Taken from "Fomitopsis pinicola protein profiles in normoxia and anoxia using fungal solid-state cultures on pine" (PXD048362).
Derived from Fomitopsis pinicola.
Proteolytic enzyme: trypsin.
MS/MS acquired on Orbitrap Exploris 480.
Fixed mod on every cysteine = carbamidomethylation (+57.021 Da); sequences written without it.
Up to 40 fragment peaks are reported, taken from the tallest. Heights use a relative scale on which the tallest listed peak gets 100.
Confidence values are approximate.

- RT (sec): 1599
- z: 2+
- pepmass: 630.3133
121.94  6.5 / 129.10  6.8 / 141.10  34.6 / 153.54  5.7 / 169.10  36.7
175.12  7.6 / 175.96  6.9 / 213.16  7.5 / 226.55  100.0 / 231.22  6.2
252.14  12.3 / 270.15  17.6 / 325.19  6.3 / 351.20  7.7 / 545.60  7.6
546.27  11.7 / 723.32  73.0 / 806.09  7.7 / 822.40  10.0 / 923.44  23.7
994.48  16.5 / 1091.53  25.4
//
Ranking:
1. PAPATVPCQYR: 99%
Mods: only the fixed ones; Cleavages seen: 5 of 10; Peptide ends: one end was not made by the enzyme; Stretches of unproven order: P1-A2, T5-V6, P7-Y10
Identified fragments: 141.10 a2; 169.10 b2; 175.12 y1; 252.14 int. PAT-H2O; 270.15 int. PAT; 546.27 y9²⁺; 723.32 y5; 923.44 y7; 994.48 y8; 1091.53 y9